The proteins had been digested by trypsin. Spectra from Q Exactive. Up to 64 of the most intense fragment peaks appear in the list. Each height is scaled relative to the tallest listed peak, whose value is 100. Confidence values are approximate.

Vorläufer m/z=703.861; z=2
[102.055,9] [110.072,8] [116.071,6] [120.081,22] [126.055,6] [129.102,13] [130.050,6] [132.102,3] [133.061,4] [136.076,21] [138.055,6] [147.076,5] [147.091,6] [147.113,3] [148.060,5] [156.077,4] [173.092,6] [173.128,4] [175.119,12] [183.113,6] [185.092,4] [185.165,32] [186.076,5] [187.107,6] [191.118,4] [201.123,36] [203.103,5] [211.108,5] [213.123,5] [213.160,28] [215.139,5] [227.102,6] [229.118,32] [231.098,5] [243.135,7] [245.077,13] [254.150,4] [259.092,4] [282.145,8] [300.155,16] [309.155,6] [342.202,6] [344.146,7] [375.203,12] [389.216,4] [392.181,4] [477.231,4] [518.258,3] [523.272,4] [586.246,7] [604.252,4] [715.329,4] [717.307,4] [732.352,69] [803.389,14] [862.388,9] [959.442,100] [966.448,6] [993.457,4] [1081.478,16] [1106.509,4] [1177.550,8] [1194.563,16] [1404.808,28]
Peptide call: VLLDYAPGTTNDK
Confidence: 99%
Modified residues: none
Elemental formula: C62H99N15O22
Share of listed intensity explained: 34%
Cleavages seen: 7 of 12
Specificity: one end was not made by the enzyme
Order not shown by the fragments: V1-L2, P7-T9, T10-D12
Identified fragments: y1-H2O+ (129.102), imm(Y) (136.076), y1+ (147.113), a2+ (185.165), b2+ (213.160), int(LLD) (342.202), int(LDY) (392.181), y4+ (477.231), int(PGTTND) (586.246), y7-NH3+ (715.329), y7+ (732.352), y8+ (803.389), y9+ (966.448), y10+ (1081.478), y11+ (1194.563)